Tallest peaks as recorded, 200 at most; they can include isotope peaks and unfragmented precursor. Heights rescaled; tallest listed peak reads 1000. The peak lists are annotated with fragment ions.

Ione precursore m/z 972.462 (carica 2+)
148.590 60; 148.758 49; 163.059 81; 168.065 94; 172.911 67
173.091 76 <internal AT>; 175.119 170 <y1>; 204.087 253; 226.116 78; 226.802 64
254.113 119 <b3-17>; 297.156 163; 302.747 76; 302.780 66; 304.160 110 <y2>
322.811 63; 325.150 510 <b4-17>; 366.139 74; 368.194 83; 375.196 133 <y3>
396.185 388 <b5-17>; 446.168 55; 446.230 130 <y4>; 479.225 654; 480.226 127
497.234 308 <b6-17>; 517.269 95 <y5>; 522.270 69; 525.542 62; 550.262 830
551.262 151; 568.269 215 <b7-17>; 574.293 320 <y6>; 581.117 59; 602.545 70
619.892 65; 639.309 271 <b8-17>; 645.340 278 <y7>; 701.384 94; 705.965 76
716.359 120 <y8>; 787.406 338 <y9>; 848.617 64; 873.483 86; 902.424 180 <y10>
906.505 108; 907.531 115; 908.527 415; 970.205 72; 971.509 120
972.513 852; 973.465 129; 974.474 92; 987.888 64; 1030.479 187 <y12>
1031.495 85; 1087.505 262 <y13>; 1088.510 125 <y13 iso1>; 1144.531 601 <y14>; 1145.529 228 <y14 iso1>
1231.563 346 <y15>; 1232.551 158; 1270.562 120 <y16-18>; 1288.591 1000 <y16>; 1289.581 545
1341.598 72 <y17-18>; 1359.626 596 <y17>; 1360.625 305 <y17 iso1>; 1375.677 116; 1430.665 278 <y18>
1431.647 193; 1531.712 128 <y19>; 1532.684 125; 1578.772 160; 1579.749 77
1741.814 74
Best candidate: QAAAATAAGSGGGADAAAGAAAER (0.99)
Formula: C76H126N28O32; Calculated monoisotopic mass: 1942.9093 Da; Explained intensity: 53%; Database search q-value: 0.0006; Protein: 3-oxo-5-alpha-steroid 4-dehydrogenase C-terminal domain-containing protein (CHLRE_14g627950v5, A0A2K3CYJ0); Taxon: Chlamydomonas reinhardtii; Neutral mass: 1942.909 Da; Stretches of unproven order: Q1-A5, G13-A14

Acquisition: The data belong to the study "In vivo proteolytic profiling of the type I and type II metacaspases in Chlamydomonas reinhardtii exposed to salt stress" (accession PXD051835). The biological source of the sample is Chlamydomonas reinhardtii. Sample conditions: material: cells; extract: N-terminal peptides enriched by strong cation exchange; mix: wild type (light label) and metacaspase mutant (heavy label). The digest was prepared with trypsin. Which instrument and fragmentation? Q Exactive HF and HCD.